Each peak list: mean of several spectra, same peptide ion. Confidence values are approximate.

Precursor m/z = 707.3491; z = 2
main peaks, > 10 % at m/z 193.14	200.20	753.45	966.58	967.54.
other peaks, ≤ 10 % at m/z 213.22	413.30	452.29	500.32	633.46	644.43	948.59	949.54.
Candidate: GYNINVPWEHGK
Estimated confidence: low, 60%
Interpreted peaks: a2 at 193.14, y4-H2O at 452.29, a6 at 633.46, b6-NH3 at 644.43, y6 at 753.45, y8-H2O at 948.59, y8-NH3 at 949.54, y8 at 966.58, y8+i at 967.54

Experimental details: This sample is of Zea mays origin. Dissociation method: HCD. MS2 resolution: low (0.5 m/z tolerance).